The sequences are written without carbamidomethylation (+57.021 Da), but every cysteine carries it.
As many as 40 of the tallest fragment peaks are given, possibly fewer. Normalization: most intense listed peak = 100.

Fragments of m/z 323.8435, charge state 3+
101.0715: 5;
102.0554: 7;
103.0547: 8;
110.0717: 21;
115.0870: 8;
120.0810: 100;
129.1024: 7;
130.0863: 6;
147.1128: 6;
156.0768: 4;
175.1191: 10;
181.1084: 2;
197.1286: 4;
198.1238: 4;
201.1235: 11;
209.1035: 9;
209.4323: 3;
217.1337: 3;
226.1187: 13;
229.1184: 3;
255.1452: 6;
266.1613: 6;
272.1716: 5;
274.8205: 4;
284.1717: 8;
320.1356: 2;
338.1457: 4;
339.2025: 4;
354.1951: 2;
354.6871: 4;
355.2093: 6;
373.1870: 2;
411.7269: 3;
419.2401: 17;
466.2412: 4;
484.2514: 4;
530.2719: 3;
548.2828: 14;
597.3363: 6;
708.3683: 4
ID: FPQLEAHK, probability 99%
Mass error: +0.7 ppm
Intensity explained: 72%
Cleavages seen: 6 of 7
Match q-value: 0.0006
Measured neutral mass: 968.509 Da
Interpreted peaks: imm Q = 101.0715; imm E = 102.0554; imm H = 110.0717; imm F = 120.0810; y(1)-H2O = 129.1024; y(1)-NH3 = 130.0863; y(1) = 147.1128; int AH-CO = 181.1084; int PQ-CO = 198.1238; int AH = 209.1035; a(2) = 217.1337; int PQ = 226.1187; y(2)-H2O = 266.1613; y(7)+++ = 274.8205; y(2) = 284.1717; int EAH-H2O = 320.1356; int EAH = 338.1457; int PQL = 339.2025; y(6)-H2O++ = 354.1951; y(6)-NH3++ = 354.6871; y(3) = 355.2093; b(3) = 373.1870; y(7)++ = 411.7269; y(4)-H2O = 466.2412; y(4) = 484.2514; y(5) = 597.3363; y(6)-NH3 = 708.3683

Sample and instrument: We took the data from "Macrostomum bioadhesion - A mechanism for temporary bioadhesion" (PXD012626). The analysed material came from Macrostomum lignano. Sample details: strain: DV1. Proteolytic enzyme: trypsin. Precursors were fragmented using HCD; instrument: Q Exactive.